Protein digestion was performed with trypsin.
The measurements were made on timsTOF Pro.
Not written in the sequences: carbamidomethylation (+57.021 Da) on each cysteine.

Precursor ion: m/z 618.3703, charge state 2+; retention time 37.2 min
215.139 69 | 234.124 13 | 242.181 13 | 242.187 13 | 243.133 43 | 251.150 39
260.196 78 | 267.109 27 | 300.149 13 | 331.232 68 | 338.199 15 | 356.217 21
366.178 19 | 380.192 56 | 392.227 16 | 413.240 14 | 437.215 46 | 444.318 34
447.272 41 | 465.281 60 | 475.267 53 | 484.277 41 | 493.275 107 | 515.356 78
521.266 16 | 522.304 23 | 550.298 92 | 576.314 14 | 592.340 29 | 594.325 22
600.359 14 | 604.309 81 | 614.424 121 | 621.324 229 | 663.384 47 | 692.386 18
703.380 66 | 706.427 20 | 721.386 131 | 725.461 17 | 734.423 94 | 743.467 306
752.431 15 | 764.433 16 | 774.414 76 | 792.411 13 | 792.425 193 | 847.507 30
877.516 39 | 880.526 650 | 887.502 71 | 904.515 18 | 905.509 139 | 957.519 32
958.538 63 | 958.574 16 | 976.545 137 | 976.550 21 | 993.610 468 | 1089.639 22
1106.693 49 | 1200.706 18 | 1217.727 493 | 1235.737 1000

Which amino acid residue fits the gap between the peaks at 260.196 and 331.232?
Gap: 71.036 | Match: alanine (A) | Residue mass: 71.037

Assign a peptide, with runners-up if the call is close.
EILHEVALALK
How sure: 99%

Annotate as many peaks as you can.
260.20 [y2]; 331.23 [y3]; 444.32 [y4]; 515.36 [y5]; 614.42 [y6]; 743.47 [y7]; 880.53 [y8]; 993.61 [y9]; 1106.69 [y10]; 243.13 [b2]; 356.22 [b3]; 493.28 [b4]; 721.39 [b6]; 792.43 [b7]; 905.51 [b8]; 976.55 [b9]; 1089.64 [b10]; 242.19 [y2-18]; 725.46 [y7-18]; 475.27 [b4-18]; 604.31 [b5-18]; 703.38 [b6-18]; 774.41 [b7-18]; 887.50 [b8-18]; 958.54 [b9-18]; 215.14 [a2]; 465.28 [a4]; 764.43 [a7]; 877.52 [a8]; 1235.74 [parent]; 251.15 [internal LH]; 267.11 [internal HE]; 366.18 [internal HEV]; 380.19 [internal LHE]; 413.24 [internal EVAL]; 437.22 [internal HEVA]

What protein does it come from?
Tryptophan 2,3-dioxygenase (kynA, Q9A4E8), residues 45 to 55.

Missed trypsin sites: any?
None.

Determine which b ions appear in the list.
b2, b3, b4, b6, b7, b8, b9 and b10.

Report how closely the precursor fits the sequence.
Against the calculated m/z of 618.3715, the error is -2.0 ppm.